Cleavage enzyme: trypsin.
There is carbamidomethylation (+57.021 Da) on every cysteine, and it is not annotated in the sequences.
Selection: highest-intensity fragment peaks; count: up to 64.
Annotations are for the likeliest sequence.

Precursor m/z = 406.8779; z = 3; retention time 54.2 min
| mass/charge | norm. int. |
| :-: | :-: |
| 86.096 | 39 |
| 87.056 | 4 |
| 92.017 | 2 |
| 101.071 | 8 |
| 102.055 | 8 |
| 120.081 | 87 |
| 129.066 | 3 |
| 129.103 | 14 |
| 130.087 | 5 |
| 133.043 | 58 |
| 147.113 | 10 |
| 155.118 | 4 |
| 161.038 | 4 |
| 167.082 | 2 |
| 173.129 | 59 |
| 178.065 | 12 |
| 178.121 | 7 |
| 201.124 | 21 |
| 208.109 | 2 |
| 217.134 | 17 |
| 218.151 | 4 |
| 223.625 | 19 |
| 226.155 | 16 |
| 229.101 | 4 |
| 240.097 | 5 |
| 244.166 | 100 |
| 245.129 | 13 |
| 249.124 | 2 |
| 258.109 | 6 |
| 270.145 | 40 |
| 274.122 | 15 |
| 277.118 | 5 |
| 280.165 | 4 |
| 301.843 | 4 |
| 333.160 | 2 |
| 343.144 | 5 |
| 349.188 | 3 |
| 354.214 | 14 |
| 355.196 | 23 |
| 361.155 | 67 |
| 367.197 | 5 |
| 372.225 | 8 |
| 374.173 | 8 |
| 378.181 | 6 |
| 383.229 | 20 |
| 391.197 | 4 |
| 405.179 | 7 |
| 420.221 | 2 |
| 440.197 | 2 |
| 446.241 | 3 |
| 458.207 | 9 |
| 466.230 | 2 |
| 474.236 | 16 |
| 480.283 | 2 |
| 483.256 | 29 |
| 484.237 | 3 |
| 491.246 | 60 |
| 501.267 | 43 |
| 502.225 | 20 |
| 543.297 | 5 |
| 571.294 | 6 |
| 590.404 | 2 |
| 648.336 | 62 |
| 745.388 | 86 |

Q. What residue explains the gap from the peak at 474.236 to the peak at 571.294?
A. Gap 97.058: proline (P), residue mass 97.053.

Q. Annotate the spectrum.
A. 147.11 = y1, 244.17 = y2, 372.23 = y3, 501.27 = y4, 648.34 = y5, 745.39 = y6, 201.12 = b2, 361.16 = b3, 474.24 = b4, 571.29 = b5, 129.10 = y1-H2O, 130.09 = y1-NH3, 226.16 = y2-H2O, 354.21 = y3-H2O, 355.20 = y3-NH3, 483.26 = y4-H2O, 484.24 = y4-NH3, 343.14 = b3-H2O, 173.13 = a2, 333.16 = a3, 446.24 = a4, 543.30 = a5, 217.13 = int(PF-CO), 240.10 = int(EQ-H2O), 245.13 = int(PF), 249.12 = int(FE-CO), 258.11 = int(EQ), 274.12 = int(LC), 277.12 = int(FE), 374.17 = int(PFE), 405.18 = int(FEQ), 86.10 = L/I immonium, 101.07 = Q immonium, 102.06 = E immonium, 120.08 = F immonium, 133.04 = C(cam) immonium

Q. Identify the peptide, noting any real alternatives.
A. SLCIPFEQPK
Confidence: confident

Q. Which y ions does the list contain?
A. y1, y2, y3, y4, y5 and y6.

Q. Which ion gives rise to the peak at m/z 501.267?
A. The ion at m/z 501.267 is y4, corresponding to the last 4 residues (EQPK), charge 1+.